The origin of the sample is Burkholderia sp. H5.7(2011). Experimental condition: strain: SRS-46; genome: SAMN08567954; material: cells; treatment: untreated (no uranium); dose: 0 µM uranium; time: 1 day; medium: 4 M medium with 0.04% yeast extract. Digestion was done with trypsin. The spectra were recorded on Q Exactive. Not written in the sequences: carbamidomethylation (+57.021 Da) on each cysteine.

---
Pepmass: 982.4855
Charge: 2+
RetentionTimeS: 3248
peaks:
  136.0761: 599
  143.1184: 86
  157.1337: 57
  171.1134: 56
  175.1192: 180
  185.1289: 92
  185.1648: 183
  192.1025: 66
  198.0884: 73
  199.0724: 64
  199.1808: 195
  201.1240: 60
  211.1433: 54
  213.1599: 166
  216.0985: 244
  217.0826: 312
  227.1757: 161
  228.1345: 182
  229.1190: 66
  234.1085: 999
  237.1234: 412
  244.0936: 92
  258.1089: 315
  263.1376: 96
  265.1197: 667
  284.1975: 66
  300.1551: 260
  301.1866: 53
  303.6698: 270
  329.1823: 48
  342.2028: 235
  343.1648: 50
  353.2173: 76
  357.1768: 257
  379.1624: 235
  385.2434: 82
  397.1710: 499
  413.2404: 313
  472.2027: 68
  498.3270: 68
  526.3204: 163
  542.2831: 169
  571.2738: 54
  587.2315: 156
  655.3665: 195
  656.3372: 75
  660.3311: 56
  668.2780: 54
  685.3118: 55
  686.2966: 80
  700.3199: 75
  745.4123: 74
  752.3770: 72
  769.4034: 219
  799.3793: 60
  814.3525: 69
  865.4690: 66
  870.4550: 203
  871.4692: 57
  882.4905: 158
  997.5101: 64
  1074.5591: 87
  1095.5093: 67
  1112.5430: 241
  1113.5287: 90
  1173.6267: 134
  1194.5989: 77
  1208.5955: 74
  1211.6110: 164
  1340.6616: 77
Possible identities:
1) LLDALENLDDVQEVYTN 99%
Modifications: none
Calculated monoisotopic mass: 1962.9422 Da
Share of listed intensity explained: 72%
Cleavages seen: 12 of 16
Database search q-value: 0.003
Termini: one end was not made by the enzyme
Residues whose order the peaks leave open: Q12-V14, T16-N17
Peak labels: 234.1085 is y2+; 397.1710 is y3+; 227.1757 is b2+; 342.2028 is b3+; 413.2404 is b4+; 526.3204 is b5+; 655.3665 is b6+; 769.4034 is b7+; 882.4905 is b8+; 997.5101 is b9+; 1112.5430 is b10+; 1211.6110 is b11+; 216.0985 is y2-H2O+; 217.0826 is y2-NH3+; 379.1624 is y3-H2O+; 752.3770 is b7-NH3+; 865.4690 is b8-NH3+; 1095.5093 is b10-NH3+; 1194.5989 is b11-NH3+; 199.1808 is a2+; 385.2434 is a4+; 498.3270 is a5+; 157.1337 is internal AL-CO; 185.1289 is internal AL; 201.1240 is internal LD-CO; 228.1345 is internal NL; 229.1190 is internal LD; 237.1234 is internal YT-CO; 244.0936 is internal EN; 258.1089 is internal QE; 263.1376 is internal VY; 265.1197 is internal YT; 300.1551 is internal LDA; 357.1768 is internal LEN; 472.2027 is internal ENLD; 136.0761 is Y immonium